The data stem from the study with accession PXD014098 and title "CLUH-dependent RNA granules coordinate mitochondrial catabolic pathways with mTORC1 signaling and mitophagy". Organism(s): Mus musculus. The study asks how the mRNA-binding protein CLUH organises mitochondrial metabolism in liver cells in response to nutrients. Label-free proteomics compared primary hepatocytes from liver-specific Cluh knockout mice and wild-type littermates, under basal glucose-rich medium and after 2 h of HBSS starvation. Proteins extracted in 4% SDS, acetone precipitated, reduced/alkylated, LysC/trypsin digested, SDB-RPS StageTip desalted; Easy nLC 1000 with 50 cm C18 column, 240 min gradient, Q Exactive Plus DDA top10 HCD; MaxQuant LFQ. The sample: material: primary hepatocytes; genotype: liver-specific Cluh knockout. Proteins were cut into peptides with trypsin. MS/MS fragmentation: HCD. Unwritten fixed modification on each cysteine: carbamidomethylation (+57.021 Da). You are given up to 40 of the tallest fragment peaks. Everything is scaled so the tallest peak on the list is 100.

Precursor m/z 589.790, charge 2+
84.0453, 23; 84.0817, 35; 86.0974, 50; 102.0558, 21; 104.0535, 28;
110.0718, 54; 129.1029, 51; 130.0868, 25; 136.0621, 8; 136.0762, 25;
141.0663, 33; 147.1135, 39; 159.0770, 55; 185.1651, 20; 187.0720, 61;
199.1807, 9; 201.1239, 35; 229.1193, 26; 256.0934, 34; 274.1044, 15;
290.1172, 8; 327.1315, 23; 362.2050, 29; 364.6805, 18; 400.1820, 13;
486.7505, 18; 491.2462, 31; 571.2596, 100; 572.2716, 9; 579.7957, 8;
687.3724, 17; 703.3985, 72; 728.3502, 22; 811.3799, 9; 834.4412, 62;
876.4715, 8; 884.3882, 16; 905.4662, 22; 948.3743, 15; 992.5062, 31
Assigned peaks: 84.0453 Imm-E-18, 84.0817 Imm-K-17, 86.0974 Imm-L/I, 102.0558 Imm-E, 104.0535 Imm-M, 129.1029 y_1-18, 130.0868 y_1-17, 147.1135 y_1, 159.0770 a_2, 187.0720 b_2, 201.1239 int VE-28, 229.1193 int VE, 256.0934 b_3-18, 274.1044 b_3, 290.1172 int SAM, 327.1315 b_4-18, 362.2050 y_3, 491.2462 y_4, 571.2596 b_6-18, 703.3985 y_6, 834.4412 y_7, 992.5062 y_9
Match: GESAMLVENTK
P(correct): 0.99
Not ruled out: none close
Molecular formula: C48H83N13O19S
Calculated mass: 1177.5649 Da
Bond coverage: 7 of 10
Residues the ladder does not order: G1-E2, L6-V7, N9-T10